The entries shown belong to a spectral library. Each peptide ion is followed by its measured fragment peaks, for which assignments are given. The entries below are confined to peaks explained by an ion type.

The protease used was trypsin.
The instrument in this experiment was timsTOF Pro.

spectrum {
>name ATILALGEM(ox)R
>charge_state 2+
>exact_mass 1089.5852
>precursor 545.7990
mass/charge	Rel. Int.	label
268.1693	14	b3-H2O
286.1759	10	b3
322.1518	4	y2
399.2613	4	b4
444.2236	11	y4-CH4SO
452.2847	8	b5-H2O
470.2978	5	b5
508.2194	41	y4
565.3715	5	b6-H2O
621.3022	58	y5
628.3412	26	y6-CH4SO
692.3383	100	y6
741.4254	17	y7-CH4SO
805.4244	51	y7
854.5049	2	y8-CH4SO
918.5097	10	y8
}
Probability correct: 99%